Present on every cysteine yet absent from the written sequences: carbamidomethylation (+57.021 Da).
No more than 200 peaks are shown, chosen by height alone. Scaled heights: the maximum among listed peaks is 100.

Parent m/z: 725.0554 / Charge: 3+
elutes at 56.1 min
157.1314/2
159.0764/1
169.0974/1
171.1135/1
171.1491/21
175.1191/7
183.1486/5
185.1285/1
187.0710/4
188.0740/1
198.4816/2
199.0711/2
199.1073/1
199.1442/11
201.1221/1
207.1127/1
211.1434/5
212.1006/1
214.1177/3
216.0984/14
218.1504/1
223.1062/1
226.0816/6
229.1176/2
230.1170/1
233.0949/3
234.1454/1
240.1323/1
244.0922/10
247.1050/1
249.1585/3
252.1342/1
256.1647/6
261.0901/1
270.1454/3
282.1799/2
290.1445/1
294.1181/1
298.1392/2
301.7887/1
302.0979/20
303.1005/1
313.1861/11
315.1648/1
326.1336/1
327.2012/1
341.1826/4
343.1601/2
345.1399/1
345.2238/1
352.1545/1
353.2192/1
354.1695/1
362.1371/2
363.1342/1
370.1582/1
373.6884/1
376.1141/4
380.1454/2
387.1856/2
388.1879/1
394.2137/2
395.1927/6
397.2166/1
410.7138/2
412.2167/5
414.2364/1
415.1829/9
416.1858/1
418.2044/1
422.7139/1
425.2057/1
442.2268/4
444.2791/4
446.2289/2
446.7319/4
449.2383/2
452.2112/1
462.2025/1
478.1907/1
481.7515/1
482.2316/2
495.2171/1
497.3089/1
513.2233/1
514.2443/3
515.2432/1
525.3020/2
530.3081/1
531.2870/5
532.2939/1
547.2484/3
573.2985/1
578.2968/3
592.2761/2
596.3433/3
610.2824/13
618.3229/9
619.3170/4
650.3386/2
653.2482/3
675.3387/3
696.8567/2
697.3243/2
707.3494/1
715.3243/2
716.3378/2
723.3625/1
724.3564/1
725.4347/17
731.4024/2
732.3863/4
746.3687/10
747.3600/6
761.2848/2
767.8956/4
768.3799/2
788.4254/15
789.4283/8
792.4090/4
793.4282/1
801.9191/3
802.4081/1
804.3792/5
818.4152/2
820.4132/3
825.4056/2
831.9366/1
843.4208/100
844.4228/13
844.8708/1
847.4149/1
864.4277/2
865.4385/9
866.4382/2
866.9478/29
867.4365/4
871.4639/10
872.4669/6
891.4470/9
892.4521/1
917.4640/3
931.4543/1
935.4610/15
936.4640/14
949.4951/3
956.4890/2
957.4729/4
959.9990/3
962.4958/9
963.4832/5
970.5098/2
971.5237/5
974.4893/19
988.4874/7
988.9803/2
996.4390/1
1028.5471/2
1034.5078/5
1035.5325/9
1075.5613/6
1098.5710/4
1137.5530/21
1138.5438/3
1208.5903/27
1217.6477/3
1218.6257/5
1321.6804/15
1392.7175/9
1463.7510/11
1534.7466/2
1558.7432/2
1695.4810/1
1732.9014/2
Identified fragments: 234.15 y2, 449.24 y4, 746.37 y7, 373.69 y7(2+), 843.42 y8, 956.49 y9, 1098.57 y11, 256.16 b3, 353.22 b4, 650.34 b7, 865.44 b9, 962.50 b10, 1075.56 b11, 1217.65 b13, 825.41 y8-H2O, 818.42 y16-NH3(2+), 847.41 b9-H2O, 282.18 ALP internal, 298.14 PAE internal, 345.14 ESQ internal, 395.19 PPAE internal, 610.28 PPAESQ internal, 844.42 y8 13C, 866.44 b9 13C
Candidate: AALPPAESQPIAALPPAESQSK
Estimated confidence: fairly high
Other candidates: nothing close
Modified residues: none; Elemental formula: C96H157N25O32; Monoisotopic mass: 2172.1426 Da; Error: +0.8 ppm; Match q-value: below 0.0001; Protein match: Uncharacterized protein (SMACR_06091, A0A8S8ZSS7); Protein positions: 617-638; Protein's organism: Sordaria macrospora; Precursor neutral mass: 2172.144 Da
Probably mixed in: VVNEPTAAALAYGLEKEQDR (3+), giving 175.12 y1, 199.14 b2, 290.14 y2, 313.19 b3, 418.20 y3, 442.23 b4, 547.25 y4, 675.34 y5, 804.38 y6, 917.46 y7, 974.49 y8, 1137.55 y9, 1208.59 y10, 1463.75 y13

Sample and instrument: Sample: Sordaria macrospora. Recorded for this sample: strain: R19027 (wild type); genotype: wild type; genome: PRJNA391581; material: mycelium; time: 7 days; medium: BMM liquid medium; method: trypsin digestion, pH 8. The digesting enzyme was trypsin.